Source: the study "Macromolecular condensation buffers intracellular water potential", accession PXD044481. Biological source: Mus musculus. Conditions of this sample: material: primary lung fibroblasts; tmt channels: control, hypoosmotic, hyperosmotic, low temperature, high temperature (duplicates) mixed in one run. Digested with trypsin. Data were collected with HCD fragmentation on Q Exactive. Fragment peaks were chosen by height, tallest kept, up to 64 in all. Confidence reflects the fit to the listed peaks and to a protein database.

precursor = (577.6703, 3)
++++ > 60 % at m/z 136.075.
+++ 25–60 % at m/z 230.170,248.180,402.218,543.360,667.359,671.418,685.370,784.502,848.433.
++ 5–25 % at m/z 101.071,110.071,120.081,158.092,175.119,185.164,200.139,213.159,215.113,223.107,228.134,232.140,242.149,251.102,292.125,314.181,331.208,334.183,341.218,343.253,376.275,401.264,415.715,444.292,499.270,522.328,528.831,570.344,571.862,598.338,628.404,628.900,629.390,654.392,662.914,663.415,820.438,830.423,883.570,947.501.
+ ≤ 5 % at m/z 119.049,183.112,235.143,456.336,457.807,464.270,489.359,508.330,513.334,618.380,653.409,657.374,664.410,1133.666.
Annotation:
136.075,imm Y
667.359,b_5-H2O
402.218,b_2
848.433,b_6
784.502,y_7
685.370,b_5
671.418,y_6
543.360,y_5
230.170,cleaved tag
444.292,y_4
499.270,b_3
175.119,y_1
232.140,y_2
242.149,int LQ
598.338,b_4
331.208,y_3
341.218,int VLQ
185.164,int VL-CO
947.501,b_7
820.438,a_6
213.159,int VL
830.423,b_6-H2O
215.113,y_2-NH3
223.107,int SY-CO
654.392,y_6-NH3
883.570,y_8
158.092,y_1-NH3
570.344,a_4
228.134,int QV
314.181,y_3-NH3
101.071,imm Q
251.102,int SY
200.139,int QV-CO
657.374,a_5
1133.666,y_10
Interpretation: (tmt)-GDPVSYVLQVLVGR
Probability: 99%
Mods: a TMT 6/10/11-plex tag on the N-terminus
Molecular formula: C76[13C]4H132N19[15N]O22
Calculated mass: 1729.9930 Da
Precursor error: -2.2 ppm
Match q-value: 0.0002
Species: Mus musculus
Neutral mass: 1729.989 Da
Order not fixed by the main ion series: G1-D2